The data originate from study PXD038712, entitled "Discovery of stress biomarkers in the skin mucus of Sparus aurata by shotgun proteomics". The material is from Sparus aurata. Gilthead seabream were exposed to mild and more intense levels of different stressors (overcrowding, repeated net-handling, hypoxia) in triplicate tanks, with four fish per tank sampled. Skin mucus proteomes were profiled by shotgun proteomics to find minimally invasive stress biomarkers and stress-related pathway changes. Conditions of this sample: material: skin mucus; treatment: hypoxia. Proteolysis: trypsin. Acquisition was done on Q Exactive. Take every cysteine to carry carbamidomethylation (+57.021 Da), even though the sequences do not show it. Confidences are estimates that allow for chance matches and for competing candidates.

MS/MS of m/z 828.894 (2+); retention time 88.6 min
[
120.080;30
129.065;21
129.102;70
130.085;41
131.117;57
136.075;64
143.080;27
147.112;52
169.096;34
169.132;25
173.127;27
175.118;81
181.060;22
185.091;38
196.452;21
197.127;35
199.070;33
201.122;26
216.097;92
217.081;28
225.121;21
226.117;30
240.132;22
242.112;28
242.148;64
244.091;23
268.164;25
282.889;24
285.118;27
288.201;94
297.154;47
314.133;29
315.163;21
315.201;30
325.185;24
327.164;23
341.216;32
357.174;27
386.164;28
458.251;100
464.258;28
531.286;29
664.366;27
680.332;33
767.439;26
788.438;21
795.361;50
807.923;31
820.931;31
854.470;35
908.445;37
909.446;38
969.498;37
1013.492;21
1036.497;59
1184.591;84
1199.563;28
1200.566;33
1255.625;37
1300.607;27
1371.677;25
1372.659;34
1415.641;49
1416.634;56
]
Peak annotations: [(175.118, "y1+"), (464.258, "y4+"), (680.332, "y6+"), (795.361, "y7+"), (908.445, "y8+"), (1036.497, "y9+"), (1199.563, "y10+"), (1300.607, "y11+"), (1415.641, "y12+"), (242.148, "b2+"), (357.174, "b3+"), (225.121, "b2-NH3+"), (120.080, "F immonium"), (136.075, "Y immonium"), (909.446, "y8+ 13C"), (1200.566, "y10+ 13C"), (1416.634, "y12+ 13C")]
Candidate peptides:
  LQDTYQLDSEAFAR (0.99)
Share of listed intensity explained: 30%; Bonds covered: 9 of 13; Protein: procollagen-proline 4-dioxygenase (P4HA2, A0A671XF98); Protein's organism: Sparus aurata; Neutral mass: 1655.773 Da